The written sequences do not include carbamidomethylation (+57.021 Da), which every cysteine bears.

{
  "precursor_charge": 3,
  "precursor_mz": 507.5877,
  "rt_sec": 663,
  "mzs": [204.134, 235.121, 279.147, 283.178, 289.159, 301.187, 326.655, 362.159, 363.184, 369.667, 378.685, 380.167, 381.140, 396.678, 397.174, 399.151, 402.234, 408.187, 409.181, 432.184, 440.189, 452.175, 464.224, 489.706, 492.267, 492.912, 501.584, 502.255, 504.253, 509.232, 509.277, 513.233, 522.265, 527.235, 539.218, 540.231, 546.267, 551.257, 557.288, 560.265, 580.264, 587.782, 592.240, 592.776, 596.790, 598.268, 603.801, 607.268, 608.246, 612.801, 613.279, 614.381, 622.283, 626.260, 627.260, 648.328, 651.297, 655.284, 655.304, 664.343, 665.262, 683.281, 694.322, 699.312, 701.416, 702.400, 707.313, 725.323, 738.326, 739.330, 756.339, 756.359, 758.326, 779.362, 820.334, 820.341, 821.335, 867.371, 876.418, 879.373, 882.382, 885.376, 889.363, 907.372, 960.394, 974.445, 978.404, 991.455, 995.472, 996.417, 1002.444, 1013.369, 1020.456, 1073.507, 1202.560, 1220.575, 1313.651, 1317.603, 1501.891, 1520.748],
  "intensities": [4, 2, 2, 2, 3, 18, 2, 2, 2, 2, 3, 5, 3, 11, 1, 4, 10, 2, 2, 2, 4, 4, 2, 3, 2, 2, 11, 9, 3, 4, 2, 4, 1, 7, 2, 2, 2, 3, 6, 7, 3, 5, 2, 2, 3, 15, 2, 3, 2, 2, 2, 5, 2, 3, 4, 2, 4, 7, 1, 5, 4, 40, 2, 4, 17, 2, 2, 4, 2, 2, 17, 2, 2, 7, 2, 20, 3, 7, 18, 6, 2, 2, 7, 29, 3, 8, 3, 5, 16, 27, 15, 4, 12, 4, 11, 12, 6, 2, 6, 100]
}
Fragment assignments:
mz,ion
204.134,y2
301.187,y3
402.234,y4
614.381,y6
701.416,y7
557.288,y11^2
612.801,y12^2
648.328,y13^2
408.187,b4
626.260,b6
683.281,b7
820.341,b8
907.372,b9
1020.456,b10
560.265,b11^2
1220.575,b12
283.178,y3-H2O
603.801,y12-H2O^2
279.147,b3-H2O
608.246,b6-H2O
889.363,b9-H2O
1002.444,b10-H2O
551.257,b11-H2O^2
1202.560,b12-H2O
598.268,a6
655.284,a7
879.373,a9
501.584,precursor-H2O^3
1520.748,precursor
Possible sequences:
1. QPAE(-h2o)MSGHSLVTPGK [more likely than not, 80%]
2. QPAEMS(-h2o)GHSLVTPGK [less likely, 10%]
Positional isomers that this scan does not fully resolve.
Source protein: 2,3-bisphosphoglycerate-independent phosphoglycerate mutase (gpmI, B2UMU5) | Protein positions: 500-514 | Measured neutral mass: 1519.741 Da

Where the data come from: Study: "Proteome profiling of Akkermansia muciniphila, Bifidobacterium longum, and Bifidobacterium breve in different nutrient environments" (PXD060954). Material from Akkermansia muciniphila ATCC BAA-835 was analysed. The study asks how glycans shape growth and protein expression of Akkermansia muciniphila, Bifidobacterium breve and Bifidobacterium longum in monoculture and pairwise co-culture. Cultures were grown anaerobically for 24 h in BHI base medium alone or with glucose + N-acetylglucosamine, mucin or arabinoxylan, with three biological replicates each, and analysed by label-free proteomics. Sample details: strain: ATCC BAA-835; treatment: monoculture; medium: BHI base medium; material: cell pellet; time: 24 h. Proteolysis: trypsin. Instrument | timsTOF Pro.